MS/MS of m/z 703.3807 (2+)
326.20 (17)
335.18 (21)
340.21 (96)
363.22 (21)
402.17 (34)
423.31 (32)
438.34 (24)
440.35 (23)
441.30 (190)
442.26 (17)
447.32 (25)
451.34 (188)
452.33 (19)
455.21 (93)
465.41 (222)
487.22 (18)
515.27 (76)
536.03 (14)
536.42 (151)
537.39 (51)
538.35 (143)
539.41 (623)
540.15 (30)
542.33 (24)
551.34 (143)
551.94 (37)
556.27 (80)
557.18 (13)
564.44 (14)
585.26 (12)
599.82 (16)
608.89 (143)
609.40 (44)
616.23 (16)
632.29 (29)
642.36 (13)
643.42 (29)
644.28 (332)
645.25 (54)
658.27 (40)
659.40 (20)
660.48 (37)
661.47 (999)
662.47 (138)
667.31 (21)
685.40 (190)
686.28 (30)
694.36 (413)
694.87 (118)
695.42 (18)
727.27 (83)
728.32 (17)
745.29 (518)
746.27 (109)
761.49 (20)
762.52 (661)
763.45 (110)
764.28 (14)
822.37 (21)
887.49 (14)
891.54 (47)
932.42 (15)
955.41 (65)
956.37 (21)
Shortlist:
  [+42.0106]-M[+15.9949]DPLETPIK[+304.2071]	secure
Molecular formula: C56[13C]7H105N11[15N]2O20S
Calculated mass: 1404.7495 Da
Explained intensity: 61%
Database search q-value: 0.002
Peak labels: y1 451.34; y2 564.44; y3 661.47; y4 762.52; y5 891.54; y7(2+) 551.34; y8(2+) 608.89; b3 402.17; b4 515.27; b5 644.28; b6 745.29; b8 955.41; y3-18 643.42; b6-18 727.27; precursor-18(2+) 694.36; y1 isotope 452.33; b5 isotope 645.25; y3 isotope 662.47; b6-18 isotope 728.32; b6 isotope 746.27; y4 isotope 763.45; b8 isotope 956.37

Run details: Sample organism: Homo sapiens. The sample: strain: Ramos; material: cells; extract: streptavidin enrichment of probe-labelled proteins (protein-directed ABPP); method: TMT multiplex, MS3, Orbitrap; multiplexed conditions: DMSO or competitors FWG-1A, FWG-1B, FWG-2A, FWG-2B (50 µM, 3 h) followed by alkyne probes FWG-3A, FWG-3B, FWG-4A, FWG-4B (10 µM, 1 h); fraction: 04. enzyme=trypsin. Fragmentation method: CID. MS2 resolution: low (0.5 m/z tolerance).